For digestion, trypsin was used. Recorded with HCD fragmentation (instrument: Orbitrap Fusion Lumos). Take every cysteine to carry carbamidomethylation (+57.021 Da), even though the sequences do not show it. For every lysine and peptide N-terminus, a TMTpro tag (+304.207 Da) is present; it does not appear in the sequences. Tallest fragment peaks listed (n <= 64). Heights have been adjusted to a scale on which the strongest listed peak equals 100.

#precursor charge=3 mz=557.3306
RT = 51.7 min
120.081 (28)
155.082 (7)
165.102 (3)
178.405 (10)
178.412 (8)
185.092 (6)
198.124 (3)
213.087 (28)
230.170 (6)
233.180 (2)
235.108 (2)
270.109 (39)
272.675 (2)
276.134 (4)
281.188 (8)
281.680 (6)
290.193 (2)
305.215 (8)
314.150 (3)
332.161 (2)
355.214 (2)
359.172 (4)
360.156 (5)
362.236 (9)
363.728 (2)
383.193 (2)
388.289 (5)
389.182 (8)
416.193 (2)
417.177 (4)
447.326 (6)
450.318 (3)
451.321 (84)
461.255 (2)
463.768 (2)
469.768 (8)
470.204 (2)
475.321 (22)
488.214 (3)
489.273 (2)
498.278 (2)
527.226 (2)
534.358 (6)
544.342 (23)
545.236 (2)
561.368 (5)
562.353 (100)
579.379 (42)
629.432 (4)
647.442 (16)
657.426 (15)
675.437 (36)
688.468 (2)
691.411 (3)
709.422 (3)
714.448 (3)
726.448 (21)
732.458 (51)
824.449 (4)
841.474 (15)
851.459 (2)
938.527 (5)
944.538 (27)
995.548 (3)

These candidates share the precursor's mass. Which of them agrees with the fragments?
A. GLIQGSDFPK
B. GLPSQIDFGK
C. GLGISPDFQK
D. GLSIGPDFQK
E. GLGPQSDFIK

It's D: GLSIGPDFQK. Ion types: b and y; matched: 3 for A, 3 for B, 12 for C, 16 for D and 3 for E.

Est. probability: 99%
Ion assignments:
  451.321 y1
  579.379 y2
  290.193 y2 2+
  726.448 y3
  363.728 y3 2+
  841.474 y4
  938.527 y5
  469.768 y5 2+
  995.548 y6
  498.278 y6 2+
  362.236 b1
  475.321 b2
  562.353 b3
  675.437 b4
  732.458 b5
  944.538 b7
  561.368 y2-H2O
  281.680 y2-NH3 2+
  709.422 y3-NH3
  355.214 y3-NH3 2+
  824.449 y4-NH3
  461.255 y5-NH3 2+
  489.273 y6-H2O 2+
  544.342 b3-H2O
  657.426 b4-H2O
  714.448 b5-H2O
  447.326 a2
  534.358 a3
  647.442 a4
  155.082 int GP
  185.092 int PD-CO
  213.087 int PD
  270.109 int GPD
  276.134 int FQ
  360.156 int PDF
  383.193 int IGPD
  417.177 int GPDF
  488.214 int PDFQ
  120.081 imm(F)
  305.215 intact tag